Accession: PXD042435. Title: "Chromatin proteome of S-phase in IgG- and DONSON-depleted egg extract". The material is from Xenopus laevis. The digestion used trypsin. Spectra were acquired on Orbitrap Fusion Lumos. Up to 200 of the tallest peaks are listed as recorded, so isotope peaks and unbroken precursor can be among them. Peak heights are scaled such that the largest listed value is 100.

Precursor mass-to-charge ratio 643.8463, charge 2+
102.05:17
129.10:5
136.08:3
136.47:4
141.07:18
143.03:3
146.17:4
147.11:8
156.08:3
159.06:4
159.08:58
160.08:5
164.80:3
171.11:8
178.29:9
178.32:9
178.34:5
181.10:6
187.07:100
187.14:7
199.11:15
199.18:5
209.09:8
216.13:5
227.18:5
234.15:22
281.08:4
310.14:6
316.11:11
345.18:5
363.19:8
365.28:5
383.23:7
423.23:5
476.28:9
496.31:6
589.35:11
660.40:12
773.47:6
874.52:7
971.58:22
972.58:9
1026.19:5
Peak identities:
147.11: y1
234.15: y2
363.19: y3
476.28: y4
589.35: y5
660.40: y6
773.47: y7
874.52: y8
971.58: y9
187.07: b2
316.11: b3
129.10: y1-H2O
216.13: y2-H2O
345.18: y3-H2O
159.08: a2
171.11: internal-PT-CO
181.10: internal-PT-H2O
199.11: internal-PT
199.18: internal-LL-CO
227.18: internal-LL
383.23: internal-PTLA
496.31: internal-PTLAL
102.05: imm. E
160.08: a2 isotope
972.58: y9 isotope
Putative IDs:
* GEEPTLALLESK (near certain)
Chemical formula: C56H95N13O21
Precursor error: +1.2 ppm
Explained intensity: 78%
Bonds covered: 10 of 11
Neutral mass: 1285.678 Da
Residues whose order the peaks leave open: G1-E2